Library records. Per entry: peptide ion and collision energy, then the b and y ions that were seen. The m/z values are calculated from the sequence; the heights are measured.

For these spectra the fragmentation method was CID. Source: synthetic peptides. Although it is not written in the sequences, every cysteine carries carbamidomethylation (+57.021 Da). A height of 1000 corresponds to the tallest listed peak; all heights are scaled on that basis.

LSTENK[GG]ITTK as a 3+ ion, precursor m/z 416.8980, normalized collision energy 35
147.113 ... 40 y1+; 175.108 ... 20 y3++; 201.123 ... 200 b2+; 231.650 ... 40 y4++; 248.160 ... 80 y2+; 349.208 ... 530 y3+
352.719 ... 50 y5++; 394.201 ... 120 b6++; 409.740 ... 70 y6++; 431.214 ... 30 b4+; 450.743 ... 60 b7++; 462.292 ... 340 y4+
474.261 ... 40 y7++; 501.267 ... 60 b8++; 524.785 ... 1000 y8++; 545.257 ... 30 b5+; 551.791 ... 20 b9++; 568.301 ... 980 y9++
704.430 ... 20 y5+; 787.394 ... 50 b6+; 818.473 ... 30 y6+

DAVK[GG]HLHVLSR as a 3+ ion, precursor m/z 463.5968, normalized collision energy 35
175.119 ... 15 y1+; 187.071 ... 167 b2+; 262.151 ... 45 y2+; 286.140 ... 76 b3+; 306.185 ... 167 y5++; 362.727 ... 106 y6++
375.235 ... 197 y3+; 431.256 ... 545 y7++; 458.243 ... 258 b7++; 474.303 ... 242 y4+; 507.778 ... 76 b8++; 528.278 ... 45 b4+
552.325 ... 1000 y8++; 564.320 ... 76 b9++; 601.859 ... 515 y9++; 607.836 ... 45 b10++; 611.362 ... 91 y5+; 637.378 ... 106 y10++
665.337 ... 45 b5+; 724.446 ... 30 y6+; 778.421 ... 30 b6+; 861.505 ... 15 y7+

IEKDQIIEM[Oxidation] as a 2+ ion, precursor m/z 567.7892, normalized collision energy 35
166.053 ... 90 y1+; 243.134 ... 190 b2+; 295.096 ... 370 y2+; 371.229 ... 40 b3+; 408.180 ... 520 y3+; 485.266 ... 60 b8++
486.256 ... 100 b4+; 511.247 ... 20 y8++; 521.264 ... 180 y4+; 614.314 ... 190 b5+; 649.323 ... 50 y5+; 727.398 ... 700 b6+
764.349 ... 140 y6+; 840.483 ... 1000 b7+; 892.444 ... 650 y7+; 969.525 ... 450 b8+; 1021.487 ... 80 y8+

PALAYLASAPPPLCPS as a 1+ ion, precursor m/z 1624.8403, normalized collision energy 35
573.270 ... 20 y5+; 670.323 ... 80 y6+; 700.403 ... 20 b7+; 767.376 ... 1000 y7+; 838.413 ... 40 y8+; 858.472 ... 20 b9+
955.525 ... 20 b10+; 1262.714 ... 20 b13+; 1422.745 ... 140 b14+

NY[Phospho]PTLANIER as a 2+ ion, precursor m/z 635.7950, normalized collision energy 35
304.162 ... 20 y2+; 358.080 ... 430 b2+; 417.246 ... 30 y3+; 455.133 ... 20 b3+; 457.259 ... 120 y8++; 531.289 ... 90 y4+
556.180 ... 20 b4+; 578.774 ... 80 y9++; 602.326 ... 160 y5+; 669.264 ... 50 b5+; 715.410 ... 50 y6+; 740.302 ... 40 b6+
816.457 ... 20 y7+; 854.344 ... 10 b7+; 913.510 ... 1000 y8+; 967.428 ... 10 b8+; 1096.471 ... 10 b9+

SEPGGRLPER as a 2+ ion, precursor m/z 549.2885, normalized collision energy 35
175.119 ... 50 y1+; 401.214 ... 30 y3+; 441.251 ... 1000 y8++; 514.298 ... 30 y4+; 584.279 ... 20 b6+; 697.363 ... 10 b7+
881.495 ... 10 y8+; 923.458 ... 110 b9+

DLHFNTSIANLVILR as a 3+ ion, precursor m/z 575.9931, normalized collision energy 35
175.119 ... 30 y1+; 201.147 ... 10 y3++; 288.203 ... 100 y2+; 307.223 ... 10 y5++; 364.672 ... 40 b6++; 366.177 ... 10 b3+
399.763 ... 130 y7++; 401.287 ... 550 y3+; 408.188 ... 30 b7++; 456.305 ... 220 y8++; 464.730 ... 70 b8++; 500.355 ... 1000 y4+
513.246 ... 20 b4+; 550.345 ... 40 y10++; 557.270 ... 290 b10++; 613.440 ... 760 y5+; 663.346 ... 450 b12++; 680.901 ... 50 y12++
719.888 ... 250 b13++; 727.482 ... 250 y6+; 728.336 ... 100 b6+; 749.430 ... 20 y13++; 776.430 ... 120 b14++; 798.520 ... 190 y7+
815.368 ... 90 b7+; 911.604 ... 40 y8+; 928.452 ... 70 b8+; 999.489 ... 50 b9+; 1113.532 ... 40 b10+

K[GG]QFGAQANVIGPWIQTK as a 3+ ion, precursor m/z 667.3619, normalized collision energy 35
248.160 ... 20 y2+; 371.204 ... 40 b2+; 376.219 ... 50 y3+; 386.721 ... 200 y6++; 387.698 ... 30 b6++; 415.232 ... 120 y7++
423.217 ... 20 b7++; 471.774 ... 330 y8++; 480.238 ... 160 b8++; 489.303 ... 60 y4+; 518.272 ... 30 b3+; 521.308 ... 290 y9++
529.773 ... 880 b9++; 575.294 ... 20 b4+; 578.330 ... 180 y10++; 586.315 ... 1000 b10++; 613.848 ... 60 y11++; 614.825 ... 340 b11++
646.331 ... 100 b5+; 675.382 ... 30 y5+; 677.878 ... 20 y12++; 741.907 ... 20 y14++; 756.391 ... 50 b13++; 772.435 ... 440 y6+
774.389 ... 100 b6+; 812.933 ... 110 b14++; 815.441 ... 40 y15++; 829.457 ... 890 y7+; 845.426 ... 60 b7+; 876.963 ... 50 b15++
879.470 ... 20 y16++; 927.487 ... 110 b16++; 942.541 ... 720 y8+; 959.469 ... 30 b8+; 1041.609 ... 30 y9+; 1058.538 ... 100 b9+
1155.652 ... 30 y10+; 1171.622 ... 30 b10+; 1228.643 ... 30 b11+